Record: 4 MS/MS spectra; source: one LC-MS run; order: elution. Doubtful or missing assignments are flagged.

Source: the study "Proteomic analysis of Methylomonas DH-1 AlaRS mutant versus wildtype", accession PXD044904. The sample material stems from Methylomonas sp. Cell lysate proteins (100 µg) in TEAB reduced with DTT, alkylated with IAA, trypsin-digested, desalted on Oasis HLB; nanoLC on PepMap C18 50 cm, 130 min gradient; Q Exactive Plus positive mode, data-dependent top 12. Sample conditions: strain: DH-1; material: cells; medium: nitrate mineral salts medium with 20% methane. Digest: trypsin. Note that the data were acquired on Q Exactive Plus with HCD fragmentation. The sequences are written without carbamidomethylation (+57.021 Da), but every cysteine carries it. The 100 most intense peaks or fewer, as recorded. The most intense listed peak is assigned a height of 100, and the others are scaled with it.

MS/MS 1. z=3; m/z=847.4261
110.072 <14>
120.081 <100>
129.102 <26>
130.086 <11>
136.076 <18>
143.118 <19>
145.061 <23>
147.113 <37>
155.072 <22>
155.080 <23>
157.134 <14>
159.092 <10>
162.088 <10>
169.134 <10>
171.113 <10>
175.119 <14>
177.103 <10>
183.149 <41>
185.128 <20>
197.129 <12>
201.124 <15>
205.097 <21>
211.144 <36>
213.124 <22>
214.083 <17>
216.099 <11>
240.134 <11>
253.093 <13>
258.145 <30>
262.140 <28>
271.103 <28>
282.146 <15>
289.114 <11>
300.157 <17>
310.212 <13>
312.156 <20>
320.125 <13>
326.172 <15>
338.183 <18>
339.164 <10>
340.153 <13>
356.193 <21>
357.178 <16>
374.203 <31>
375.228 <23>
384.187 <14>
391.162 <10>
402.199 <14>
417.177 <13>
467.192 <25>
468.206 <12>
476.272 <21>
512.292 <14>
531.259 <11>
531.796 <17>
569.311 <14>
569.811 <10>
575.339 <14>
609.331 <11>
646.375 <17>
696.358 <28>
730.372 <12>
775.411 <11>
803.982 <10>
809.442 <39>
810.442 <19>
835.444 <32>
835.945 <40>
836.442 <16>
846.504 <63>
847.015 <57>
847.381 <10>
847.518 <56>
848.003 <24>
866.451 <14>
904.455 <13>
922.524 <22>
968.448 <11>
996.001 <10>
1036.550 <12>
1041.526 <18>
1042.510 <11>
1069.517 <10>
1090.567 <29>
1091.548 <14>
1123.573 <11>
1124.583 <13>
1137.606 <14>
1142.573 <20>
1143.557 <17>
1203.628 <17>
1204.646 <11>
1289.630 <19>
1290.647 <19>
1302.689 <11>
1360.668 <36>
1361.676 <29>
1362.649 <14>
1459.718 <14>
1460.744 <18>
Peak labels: 120.081: imm F, 835.945: y15 2+ M+1, 147.113: y1, 1360.668: y12, 835.444: y15 2+, 374.203: a5, 258.145: internal SGL, 1361.676: y12 M+1, 271.103: b4-H2O, 262.140: y2, 129.102: y1-H2O, 467.192: internal FGFD, 375.228: y3, 145.061: b2, 1142.573: y10, 1289.630: y11, 1041.526: y9, 214.083: b3-H2O, 836.442: y15 2+ M+2, 326.172: internal DPI, 575.339: y5, 402.199: b5, 110.072: imm H, 1459.718: y13, 384.187: b5-H2O, 320.125: internal GFD, 417.177: internal GFDP, 310.212: internal PIV, 904.455: y8, 730.372: y13 2+, 289.114: b4, 531.259: b6-H2O, 240.134: internal SGL-H2O, 130.086: y1-NH3, 775.411: y7
Putative peptide: GSSGLFGFDPIVAFTHEAETVLDK as its M+3 isotope
Estimated probability: 99%
Elemental formula: C116H173N27O37 | Theoretical neutral mass: 2536.2486 Da | Share of listed intensity explained: 40% | Bonds covered: 15 of 23 | Order not fixed by the main ion series: G1-S2, S3-G4, F6-D9, P10-I11, A18-E19, T20-V21

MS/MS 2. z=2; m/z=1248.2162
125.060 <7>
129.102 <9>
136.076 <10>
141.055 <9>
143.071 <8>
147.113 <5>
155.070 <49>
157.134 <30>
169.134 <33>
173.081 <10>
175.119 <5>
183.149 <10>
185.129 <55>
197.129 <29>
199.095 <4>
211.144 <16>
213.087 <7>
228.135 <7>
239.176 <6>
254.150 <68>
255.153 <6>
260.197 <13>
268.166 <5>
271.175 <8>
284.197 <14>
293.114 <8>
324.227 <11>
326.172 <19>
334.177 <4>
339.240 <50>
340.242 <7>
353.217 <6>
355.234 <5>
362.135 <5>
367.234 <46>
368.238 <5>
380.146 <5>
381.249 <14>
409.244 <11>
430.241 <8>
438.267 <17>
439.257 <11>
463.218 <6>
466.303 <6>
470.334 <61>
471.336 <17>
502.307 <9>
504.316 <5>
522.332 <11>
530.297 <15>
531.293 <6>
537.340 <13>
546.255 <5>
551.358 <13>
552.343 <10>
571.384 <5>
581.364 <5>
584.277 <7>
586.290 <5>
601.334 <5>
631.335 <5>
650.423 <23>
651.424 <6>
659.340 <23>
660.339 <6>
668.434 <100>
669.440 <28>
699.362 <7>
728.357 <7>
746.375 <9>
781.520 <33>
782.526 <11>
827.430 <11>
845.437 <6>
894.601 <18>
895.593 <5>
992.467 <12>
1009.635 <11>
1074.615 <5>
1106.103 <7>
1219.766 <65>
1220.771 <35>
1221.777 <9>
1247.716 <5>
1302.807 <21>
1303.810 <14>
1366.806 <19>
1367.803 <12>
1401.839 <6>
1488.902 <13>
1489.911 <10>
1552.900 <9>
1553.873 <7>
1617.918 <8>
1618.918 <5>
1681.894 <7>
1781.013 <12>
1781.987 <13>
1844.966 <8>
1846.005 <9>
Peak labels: 668.434: y6, 254.150: internal PVG, 1219.766: y11, 470.334: y4, 185.129: b2, 1220.771: y11 M+1, 781.520: y7, 157.134: a2, 669.440: y6 M+1, 650.423: y6-H2O, 1302.807: y12-CH4SO, 1366.806: y12, 326.172: internal PLD, 894.601: y8, 471.336: y4 M+1, 381.249: b4, 1303.810: y12-CH4SO M+1, 284.197: b3, 537.340: b6, 260.197: y2, 1367.803: y12 M+1, 439.257: internal PLDI, 409.244: internal LPTP, 324.227: internal ILP, 522.332: internal PTPLL, 782.526: y7 M+1, 1009.635: y9, 136.076: imm Y, 552.343: internal PLDIL, 129.102: y1-H2O, 1221.777: y11 M+2, 651.424: y6-H2O M+1, 255.153: internal PVG M+1, 353.217: internal VPVG, 147.113: y1, 1247.716: precursor 2+, 571.384: y5
Putative peptide: AIVPVGVYETVM[Oxidation]PLDILPTPLLK as its M+1 isotope
Estimated probability: 99%
Elemental formula: C118H196N24O32S | Theoretical neutral mass: 2493.4168 Da | Share of listed intensity explained: 54% | Bonds covered: 14 of 22 | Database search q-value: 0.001 | Order not fixed by the main ion series: A1-I2, V5-G6, V7-V11, P13-L14, P20-L21

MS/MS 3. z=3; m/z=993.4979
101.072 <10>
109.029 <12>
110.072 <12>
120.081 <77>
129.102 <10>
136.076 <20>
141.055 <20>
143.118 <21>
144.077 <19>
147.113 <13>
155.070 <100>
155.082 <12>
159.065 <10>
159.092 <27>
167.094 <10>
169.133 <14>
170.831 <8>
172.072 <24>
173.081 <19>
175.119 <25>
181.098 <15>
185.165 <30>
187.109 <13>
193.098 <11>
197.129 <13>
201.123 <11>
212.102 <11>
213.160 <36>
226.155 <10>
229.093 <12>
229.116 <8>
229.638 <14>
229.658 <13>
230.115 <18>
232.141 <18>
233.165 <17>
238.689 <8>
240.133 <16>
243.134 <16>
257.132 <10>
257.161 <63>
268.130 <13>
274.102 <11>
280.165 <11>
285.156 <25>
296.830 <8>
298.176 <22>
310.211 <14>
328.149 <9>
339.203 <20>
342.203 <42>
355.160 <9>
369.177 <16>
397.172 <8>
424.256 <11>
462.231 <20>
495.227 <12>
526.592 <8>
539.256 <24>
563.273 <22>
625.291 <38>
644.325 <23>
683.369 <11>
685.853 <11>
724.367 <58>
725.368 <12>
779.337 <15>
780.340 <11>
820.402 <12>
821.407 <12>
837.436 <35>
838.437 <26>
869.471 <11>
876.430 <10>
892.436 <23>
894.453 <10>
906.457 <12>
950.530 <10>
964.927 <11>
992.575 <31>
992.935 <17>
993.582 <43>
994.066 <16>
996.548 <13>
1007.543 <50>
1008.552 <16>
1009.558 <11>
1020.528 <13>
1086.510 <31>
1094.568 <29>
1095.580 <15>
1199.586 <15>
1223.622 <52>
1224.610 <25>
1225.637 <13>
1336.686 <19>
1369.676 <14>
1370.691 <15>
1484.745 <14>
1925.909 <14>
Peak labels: 120.081: imm F, 724.367: y6, 1223.622: y11, 1007.543: y9, 625.291: y5, 837.436: y7, 1094.568: y10, 838.437: y7 M+1, 175.119: y1, 539.256: b6, 462.231: y4, 136.076: imm Y, 1336.686: y12, 232.141: y2, 1008.552: y9 M+1, 181.098: y3 2+, 1095.580: y10 M+1, 821.407: b9-H2O M+1, 229.093: b2, 725.368: y6 M+1, 820.402: b9-H2O, 274.102: internal SDA, 212.102: internal PGG, 424.256: internal PGGVL, 1009.558: y9 M+2, 950.530: y8
Putative peptide: NNPGGVLN[Deamidated]AAVDVSDAFIESGLIVYTEGR
Estimated probability: 60%
Alternative assignments: NNPGGVLNAAVDVSDAFIESGLIVYTEGR as its M+1 isotope (30%)

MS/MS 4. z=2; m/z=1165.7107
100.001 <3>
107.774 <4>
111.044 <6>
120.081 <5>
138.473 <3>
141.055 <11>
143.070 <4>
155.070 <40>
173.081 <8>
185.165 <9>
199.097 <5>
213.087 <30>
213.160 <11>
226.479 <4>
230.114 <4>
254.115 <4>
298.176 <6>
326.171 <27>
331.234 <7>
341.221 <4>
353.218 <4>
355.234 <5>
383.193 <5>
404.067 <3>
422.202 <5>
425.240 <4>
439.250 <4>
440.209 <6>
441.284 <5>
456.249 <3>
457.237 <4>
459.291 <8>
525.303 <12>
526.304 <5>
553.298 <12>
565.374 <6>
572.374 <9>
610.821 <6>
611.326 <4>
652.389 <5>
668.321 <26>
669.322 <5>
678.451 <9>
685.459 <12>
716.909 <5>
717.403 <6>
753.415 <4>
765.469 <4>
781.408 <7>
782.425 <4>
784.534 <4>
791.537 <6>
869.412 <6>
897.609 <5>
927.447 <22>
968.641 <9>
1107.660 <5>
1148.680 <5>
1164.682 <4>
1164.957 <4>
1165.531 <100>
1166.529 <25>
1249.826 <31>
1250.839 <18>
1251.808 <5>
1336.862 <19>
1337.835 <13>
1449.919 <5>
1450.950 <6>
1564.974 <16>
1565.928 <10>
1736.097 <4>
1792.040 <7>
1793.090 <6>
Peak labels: 1249.826: y12, 326.171: internal IPD, 1336.862: y13, 1250.839: y12 M+1, 1564.974: y15, 553.298: internal PDLGGI, 685.459: y6, 213.160: b2, 968.641: y9, 185.165: a2, 572.374: y5, 459.291: y4, 331.234: y3, 565.374: internal PLAALV, 298.176: internal LSP, 897.609: y8, 383.193: internal PDLG, 355.234: internal LLQ, 1449.919: y14, 441.284: y4-H2O, 341.221: internal LGGI, 425.240: b4, 353.218: internal PLAA, 784.534: y7
Putative peptide: VIPDLGGIDLSPLAALVLLQLAK as its M+1 isotope
Estimated probability: 50%
Alternative assignments: VLPDLGGIDLSPLAALVLLQLAK as its M+1 isotope (50%)